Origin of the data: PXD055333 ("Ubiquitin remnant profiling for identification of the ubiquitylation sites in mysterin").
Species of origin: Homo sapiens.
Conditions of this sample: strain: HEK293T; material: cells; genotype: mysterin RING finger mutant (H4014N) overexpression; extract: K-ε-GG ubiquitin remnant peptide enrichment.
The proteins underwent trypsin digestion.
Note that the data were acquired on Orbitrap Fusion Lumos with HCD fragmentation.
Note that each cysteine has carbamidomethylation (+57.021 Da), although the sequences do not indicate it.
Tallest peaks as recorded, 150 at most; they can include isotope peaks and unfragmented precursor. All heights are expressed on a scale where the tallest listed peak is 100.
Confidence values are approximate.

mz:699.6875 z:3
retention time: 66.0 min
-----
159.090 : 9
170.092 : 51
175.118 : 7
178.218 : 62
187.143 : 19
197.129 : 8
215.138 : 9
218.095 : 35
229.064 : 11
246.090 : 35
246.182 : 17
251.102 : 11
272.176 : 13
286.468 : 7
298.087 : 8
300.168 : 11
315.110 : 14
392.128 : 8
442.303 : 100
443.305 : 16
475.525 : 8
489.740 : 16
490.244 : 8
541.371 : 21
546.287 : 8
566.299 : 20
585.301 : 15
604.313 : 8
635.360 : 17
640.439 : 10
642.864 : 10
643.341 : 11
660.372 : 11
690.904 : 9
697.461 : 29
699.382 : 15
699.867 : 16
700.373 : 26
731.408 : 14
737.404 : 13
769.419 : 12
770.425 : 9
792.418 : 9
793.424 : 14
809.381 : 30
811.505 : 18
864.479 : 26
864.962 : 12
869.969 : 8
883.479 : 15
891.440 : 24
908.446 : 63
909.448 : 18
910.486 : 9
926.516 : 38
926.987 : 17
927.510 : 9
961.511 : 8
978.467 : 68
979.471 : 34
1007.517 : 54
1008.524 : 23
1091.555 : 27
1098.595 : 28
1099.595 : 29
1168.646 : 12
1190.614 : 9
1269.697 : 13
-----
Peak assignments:
  442.303 y4+
  926.516 y9+
  246.090 b2+
  218.095 a2+
  697.461 y7+
  541.371 y5+
  811.505 y8+
  635.360 y11++
  246.182 y2+
  443.305 y4+ isotope
  315.110 b3-H2O+
  737.404 y13++
  1269.697 y11+
  229.064 b2-NH3+
  640.439 y6+
  792.418 y14-H2O++
Best hit: NMSYQGFTK(+114.04)DNGVVPVVK
Posterior probability: 99%
Molecular formula: C92H145N25O29S
Explained intensity: 29%
Cleavages seen: 10 of 17
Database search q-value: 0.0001
Precursor neutral mass: 2096.041 Da